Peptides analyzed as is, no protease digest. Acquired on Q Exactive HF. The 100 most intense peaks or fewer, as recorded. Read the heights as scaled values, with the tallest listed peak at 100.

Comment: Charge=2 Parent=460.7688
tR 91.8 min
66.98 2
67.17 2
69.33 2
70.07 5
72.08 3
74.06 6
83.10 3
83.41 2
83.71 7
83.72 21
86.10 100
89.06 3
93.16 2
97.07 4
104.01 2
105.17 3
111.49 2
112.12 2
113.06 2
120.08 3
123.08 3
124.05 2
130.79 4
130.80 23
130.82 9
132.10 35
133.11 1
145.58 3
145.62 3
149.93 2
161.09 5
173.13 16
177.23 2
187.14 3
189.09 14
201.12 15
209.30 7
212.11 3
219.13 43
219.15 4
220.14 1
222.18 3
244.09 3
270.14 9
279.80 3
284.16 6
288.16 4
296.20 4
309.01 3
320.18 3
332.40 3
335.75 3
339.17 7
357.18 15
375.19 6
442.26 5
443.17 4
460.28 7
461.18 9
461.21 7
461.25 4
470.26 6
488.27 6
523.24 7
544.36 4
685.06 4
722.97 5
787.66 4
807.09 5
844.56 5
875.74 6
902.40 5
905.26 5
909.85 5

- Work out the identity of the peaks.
  132.10 [y1 +L]; 219.13 [y2 +S]; 320.18 [y3 +T]; 201.12 [b2 +IS]; 288.16 [b3 +S]; 375.19 [b4 +S]; 488.27 [b5 +I]; 270.14 [b3-H2O]; 357.18 [b4-H2O]; 470.26 [b5-H2O]; 173.13 [a2]; 460.28 [a5]; 161.09 [TS-CO internal]; 189.09 [TS internal]; 74.06 [immonium T]; 86.10 [immonium L/I]; 133.11 [y1 M+1]; 220.14 [y2 M+1]

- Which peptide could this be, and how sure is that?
  ISSSILTSL, confident, 98%

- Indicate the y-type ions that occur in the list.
  y1, y2 and y3.

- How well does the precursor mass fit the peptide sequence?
  Since the calculated m/z is 460.7686, the error works out to +0.5 ppm.

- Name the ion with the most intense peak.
  The signal at m/z 86.10 is annotated immonium L/I: the immonium ion of leucine or isoleucine.